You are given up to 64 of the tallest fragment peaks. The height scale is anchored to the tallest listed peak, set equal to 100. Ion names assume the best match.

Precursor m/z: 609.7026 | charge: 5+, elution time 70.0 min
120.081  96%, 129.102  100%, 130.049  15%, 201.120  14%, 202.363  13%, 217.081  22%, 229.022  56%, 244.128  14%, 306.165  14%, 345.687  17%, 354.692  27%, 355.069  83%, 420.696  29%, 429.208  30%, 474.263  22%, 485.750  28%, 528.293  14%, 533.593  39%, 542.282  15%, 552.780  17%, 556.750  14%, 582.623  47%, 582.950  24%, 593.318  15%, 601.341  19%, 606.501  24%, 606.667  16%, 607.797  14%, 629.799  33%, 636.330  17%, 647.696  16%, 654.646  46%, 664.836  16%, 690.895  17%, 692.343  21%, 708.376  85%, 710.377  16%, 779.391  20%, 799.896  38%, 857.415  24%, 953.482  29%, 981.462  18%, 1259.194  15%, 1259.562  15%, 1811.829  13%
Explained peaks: y4 at 474.263; y5++ +H at 306.165; y6 +P at 708.376; y6++ at 354.692; y11++ at 629.799; y14++ +PDK at 799.896; y14+++ at 533.593; y15+++ +F at 582.623; y17++ +SE at 981.462; y17+++ at 654.646; y18+++ +I at 692.343; b2 +KD at 244.128; b7 at 857.415; b7++ at 429.208; b8++ +L at 485.750; y5-H2O at 593.318; y6-H2O++ at 345.687; b7-NH3++ at 420.696; b8-NH3 at 953.482; SE internal at 217.081; F immonium at 120.081
First choice: KDRINDDLISEFPDKFGSC(cam)VPHTTRP
Probability: 90%
Competing matches: n/a
Precursor mass error: -1.8 ppm | Matched intensity: 54%

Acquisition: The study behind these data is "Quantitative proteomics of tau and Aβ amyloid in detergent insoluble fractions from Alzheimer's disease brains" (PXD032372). The sample is from Homo sapiens. The sample: material: frontal cortex; clinical group: Alzheimer's disease. The protease here was Lys-N. Acquisition details: instrument Orbitrap Eclipse, fragmentation HCD.